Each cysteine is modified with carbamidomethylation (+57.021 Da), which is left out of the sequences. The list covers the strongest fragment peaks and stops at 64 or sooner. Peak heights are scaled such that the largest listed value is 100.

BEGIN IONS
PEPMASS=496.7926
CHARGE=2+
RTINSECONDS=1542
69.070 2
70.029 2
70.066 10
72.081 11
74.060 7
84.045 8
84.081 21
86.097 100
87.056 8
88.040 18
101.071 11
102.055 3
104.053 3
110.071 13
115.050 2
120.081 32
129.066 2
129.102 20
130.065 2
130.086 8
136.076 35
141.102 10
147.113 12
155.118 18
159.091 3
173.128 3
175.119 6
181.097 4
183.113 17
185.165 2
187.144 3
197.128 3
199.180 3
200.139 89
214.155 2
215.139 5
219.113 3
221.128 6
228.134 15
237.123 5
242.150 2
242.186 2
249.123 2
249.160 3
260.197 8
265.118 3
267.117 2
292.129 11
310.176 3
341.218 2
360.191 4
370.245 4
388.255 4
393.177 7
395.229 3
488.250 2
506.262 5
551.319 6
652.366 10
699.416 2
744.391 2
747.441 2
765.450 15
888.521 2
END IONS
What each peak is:
74.060  imm(T)
84.045  imm(Q-NH3)
84.081  imm(K-NH3)
86.097  imm(L/I)
87.056  a1
101.071  imm(Q)
129.102  y1-H2O
130.086  y1-NH3
136.076  imm(Y)
147.113  y1
187.144  int(LT-CO)
197.128  int(LT-H2O)
200.139  a2
214.155  int(QL-CO)
215.139  int(LT)
228.134  b2
237.123  int(TY-CO)
242.150  int(QL)
242.186  y2-H2O
260.197  y2
265.118  int(TY)
292.129  int(YQ)
341.218  b3
370.245  y3-H2O
388.255  y3
393.177  int(TYQ)
506.262  int(LTYQ)
551.319  y4
652.366  y5
747.441  y6-H2O
765.450  y6
Putative peptide: NILTYQLK
Confidence in the match: 99%
Alternative assignments: none
Modifications: none
Chemical formula: C46H77N11O13
Precursor mass error: +0.4 ppm
Explained intensity: 68%
Backbone bonds with an ion: 6 of 7
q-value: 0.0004
Organism: Plasmodium falciparum
Order not shown by the fragments: N1-I2

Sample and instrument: Organism(s): Plasmodium falciparum 3D7. Recorded for this sample: strain: 3D7; genotype: PfMed31 HA-tagged; treatment: bait: PfMed31-HA. Protease: trypsin. MS used: Q Exactive.